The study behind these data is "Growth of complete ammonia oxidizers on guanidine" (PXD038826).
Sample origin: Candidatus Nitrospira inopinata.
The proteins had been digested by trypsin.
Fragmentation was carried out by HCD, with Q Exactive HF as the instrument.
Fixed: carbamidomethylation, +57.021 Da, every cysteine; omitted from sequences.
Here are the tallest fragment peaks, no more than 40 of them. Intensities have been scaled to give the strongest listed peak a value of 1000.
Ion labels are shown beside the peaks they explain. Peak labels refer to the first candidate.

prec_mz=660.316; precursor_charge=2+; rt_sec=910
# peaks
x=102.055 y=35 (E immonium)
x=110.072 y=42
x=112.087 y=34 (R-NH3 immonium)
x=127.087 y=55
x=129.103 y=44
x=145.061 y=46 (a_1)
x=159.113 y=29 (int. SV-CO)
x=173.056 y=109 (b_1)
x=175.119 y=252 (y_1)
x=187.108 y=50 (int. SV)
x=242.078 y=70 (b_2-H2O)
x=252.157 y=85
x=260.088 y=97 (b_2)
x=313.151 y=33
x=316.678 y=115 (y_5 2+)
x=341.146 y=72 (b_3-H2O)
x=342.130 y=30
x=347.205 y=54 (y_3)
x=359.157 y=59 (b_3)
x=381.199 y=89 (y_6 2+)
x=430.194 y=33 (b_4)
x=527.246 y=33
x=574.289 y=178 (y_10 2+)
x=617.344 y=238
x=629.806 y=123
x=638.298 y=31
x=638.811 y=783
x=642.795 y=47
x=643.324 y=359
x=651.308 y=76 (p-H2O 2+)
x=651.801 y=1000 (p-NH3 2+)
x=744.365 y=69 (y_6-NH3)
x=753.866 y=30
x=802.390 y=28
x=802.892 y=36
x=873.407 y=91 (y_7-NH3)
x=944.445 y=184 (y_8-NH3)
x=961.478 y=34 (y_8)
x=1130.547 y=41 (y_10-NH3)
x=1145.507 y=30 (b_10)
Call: (carb)-ESVAEEERATR (prob. 0.90)
Elemental formula: C51H86N18O23
Monoisotopic mass: 1318.6113 Da
Share of listed intensity explained: 59%
Backbone bonds with an ion: 8 of 10
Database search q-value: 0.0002
Protein: Dihydrolipoamide acetyltransferase component of pyruvate dehydrogenase complex (NITINOP_0947, A0A0S4KWC8)
Taxon: Candidatus Nitrospira